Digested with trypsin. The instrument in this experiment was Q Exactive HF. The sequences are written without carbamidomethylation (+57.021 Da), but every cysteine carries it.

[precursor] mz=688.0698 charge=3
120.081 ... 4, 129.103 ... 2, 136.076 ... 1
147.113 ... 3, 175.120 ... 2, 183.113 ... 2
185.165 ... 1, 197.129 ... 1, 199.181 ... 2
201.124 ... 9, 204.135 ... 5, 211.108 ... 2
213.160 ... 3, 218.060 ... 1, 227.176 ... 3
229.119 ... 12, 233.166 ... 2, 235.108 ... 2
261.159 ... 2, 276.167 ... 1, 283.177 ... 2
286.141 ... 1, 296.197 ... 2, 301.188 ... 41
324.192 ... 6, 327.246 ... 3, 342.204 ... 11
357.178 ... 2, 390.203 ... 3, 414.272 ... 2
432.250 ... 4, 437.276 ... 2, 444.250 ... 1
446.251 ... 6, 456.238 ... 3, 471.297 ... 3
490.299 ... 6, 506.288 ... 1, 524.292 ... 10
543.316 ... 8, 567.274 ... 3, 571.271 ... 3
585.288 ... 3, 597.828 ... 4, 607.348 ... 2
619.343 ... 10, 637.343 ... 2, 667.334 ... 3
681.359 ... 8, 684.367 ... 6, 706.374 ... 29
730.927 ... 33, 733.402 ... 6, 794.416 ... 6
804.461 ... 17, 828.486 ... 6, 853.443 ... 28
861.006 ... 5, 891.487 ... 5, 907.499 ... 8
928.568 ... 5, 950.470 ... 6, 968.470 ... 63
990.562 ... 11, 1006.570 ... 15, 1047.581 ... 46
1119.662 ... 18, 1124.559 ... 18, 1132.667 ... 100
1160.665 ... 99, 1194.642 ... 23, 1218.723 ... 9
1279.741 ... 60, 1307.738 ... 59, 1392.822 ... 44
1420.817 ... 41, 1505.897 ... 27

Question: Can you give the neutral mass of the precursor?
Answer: The neutral mass is 2061.188 Da, from (m/z − 1.00728) × 3.

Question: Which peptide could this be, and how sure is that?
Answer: EVILFPAMRPQPLVGIPGK
Est. probability: 99%

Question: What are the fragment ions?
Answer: immonium F at 120.081 | y1-H2O+ at 129.103 | y1+ at 147.113 | a2+ at 201.124 | y2+ at 204.135 | b2-H2O+ at 211.108 | b2+ at 229.119 | y3-H2O+ at 283.177 | y3+ at 301.188 | b3-H2O+ at 324.192 | b3+ at 342.204 | y4+ at 414.272 | b4-H2O+ at 437.276 | y5+ at 471.297 | y14++ at 730.927 | y15++ at 804.461 | y16++ at 861.006